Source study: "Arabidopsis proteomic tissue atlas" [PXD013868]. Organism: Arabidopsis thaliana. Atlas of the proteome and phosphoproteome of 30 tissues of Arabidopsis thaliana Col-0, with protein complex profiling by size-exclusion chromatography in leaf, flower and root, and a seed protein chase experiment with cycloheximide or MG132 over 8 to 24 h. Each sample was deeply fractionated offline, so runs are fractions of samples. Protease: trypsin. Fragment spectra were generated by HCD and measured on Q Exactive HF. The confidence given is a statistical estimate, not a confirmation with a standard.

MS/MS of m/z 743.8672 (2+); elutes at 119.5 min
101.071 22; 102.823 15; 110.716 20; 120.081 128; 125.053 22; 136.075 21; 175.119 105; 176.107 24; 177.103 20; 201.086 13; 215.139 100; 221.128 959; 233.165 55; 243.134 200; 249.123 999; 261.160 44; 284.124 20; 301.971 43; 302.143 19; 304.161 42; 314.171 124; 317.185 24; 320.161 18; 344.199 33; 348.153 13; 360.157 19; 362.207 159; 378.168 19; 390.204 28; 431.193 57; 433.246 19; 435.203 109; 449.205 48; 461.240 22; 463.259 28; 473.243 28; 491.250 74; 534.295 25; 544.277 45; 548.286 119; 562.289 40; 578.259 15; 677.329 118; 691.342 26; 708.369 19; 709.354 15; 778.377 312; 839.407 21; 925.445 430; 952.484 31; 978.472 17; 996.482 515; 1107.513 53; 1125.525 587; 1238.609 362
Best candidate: TFIEAFTEIMER [very high, 99%]
Mods: none
Calculated monoisotopic mass: 1485.7174 Da
Order not shown by the fragments: T1-F2
Ion assignments:
101.071 22 (none); 102.823 15 (none); 110.716 20 (none); 120.081 128 (immonium F); 125.053 22 (none); 136.075 21 (none); 175.119 105 (y1); 176.107 24 (none); 177.103 20 (none); 201.086 13 (int. EA); 215.139 100 (int. IE-CO); 221.128 959 (a2); 233.165 55 (int. FI-CO); 243.134 200 (int. IE); 249.123 999 (b2); 261.160 44 (int. FI); 284.124 20 (none); 301.971 43 (none); 302.143 19 (none); 304.161 42 (y2); 314.171 124 (int. IEA); 317.185 24 (none); 320.161 18 (int. AFT); 344.199 33 (b3-H2O); 348.153 13 (int. EAF); 360.157 19 (int. FTE-H2O); 362.207 159 (b3); 378.168 19 (int. FTE); 390.204 28 (int. FIE); 431.193 57 (none); 433.246 19 (none); 435.203 109 (y3); 449.205 48 (int. EAFT); 461.240 22 (int. FIEA); 463.259 28 (a4); 473.243 28 (b4-H2O); 491.250 74 (b4); 534.295 25 (a5); 544.277 45 (b5-H2O); 548.286 119 (y4); 562.289 40 (b5); 578.259 15 (none); 677.329 118 (y5); 691.342 26 (b6-H2O); 708.369 19 (none); 709.354 15 (b6); 778.377 312 (y6); 839.407 21 (none); 925.445 430 (y7); 952.484 31 (none); 978.472 17 (y8-H2O); 996.482 515 (y8); 1107.513 53 (y9-H2O); 1125.525 587 (y9); 1238.609 362 (y10)